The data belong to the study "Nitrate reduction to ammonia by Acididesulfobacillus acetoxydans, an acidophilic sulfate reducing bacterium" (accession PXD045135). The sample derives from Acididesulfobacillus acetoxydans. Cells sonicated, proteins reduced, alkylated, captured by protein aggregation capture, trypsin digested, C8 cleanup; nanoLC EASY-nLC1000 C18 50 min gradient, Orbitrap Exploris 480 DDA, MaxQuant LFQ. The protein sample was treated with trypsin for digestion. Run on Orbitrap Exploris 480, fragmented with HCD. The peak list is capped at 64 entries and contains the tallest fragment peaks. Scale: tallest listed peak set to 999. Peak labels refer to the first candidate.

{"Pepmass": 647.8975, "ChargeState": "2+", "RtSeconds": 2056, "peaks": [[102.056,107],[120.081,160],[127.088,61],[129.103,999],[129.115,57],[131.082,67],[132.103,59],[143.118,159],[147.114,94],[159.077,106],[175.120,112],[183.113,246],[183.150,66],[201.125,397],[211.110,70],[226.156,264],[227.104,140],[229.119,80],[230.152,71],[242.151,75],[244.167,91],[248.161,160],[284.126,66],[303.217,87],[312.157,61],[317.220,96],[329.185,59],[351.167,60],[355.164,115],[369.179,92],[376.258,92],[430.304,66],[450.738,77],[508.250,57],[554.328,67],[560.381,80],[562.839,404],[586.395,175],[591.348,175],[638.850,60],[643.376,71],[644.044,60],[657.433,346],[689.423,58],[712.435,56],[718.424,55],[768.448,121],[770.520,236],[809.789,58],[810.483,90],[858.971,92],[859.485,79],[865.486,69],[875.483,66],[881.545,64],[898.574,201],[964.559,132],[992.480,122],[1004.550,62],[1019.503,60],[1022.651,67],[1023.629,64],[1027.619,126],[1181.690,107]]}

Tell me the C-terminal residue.
Lysine, K.

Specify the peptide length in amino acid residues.
Residue count: 13.

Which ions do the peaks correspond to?
* 129.103 = y1-H2O
* 562.839 = y11++
* 657.433 = y7
* 770.520 = y8
* 898.574 = y9
* 586.395 = y6
* 591.348 = y12++
* 143.118 = a2
* 1027.619 = y10
* 355.164 = internal PEQ
* 1181.690 = y12
* 102.056 = immonium E
* 317.220 = y3
* 147.114 = y1
* 242.151 = internal LAG
* 865.486 = b9
* 554.328 = y11-NH3++
* 284.126 = internal GPE
* 430.304 = y4
* 881.545 = y9-NH3
* 508.250 = b5-NH3

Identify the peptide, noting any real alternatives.
IGPEQLAGVIGLK (0.99)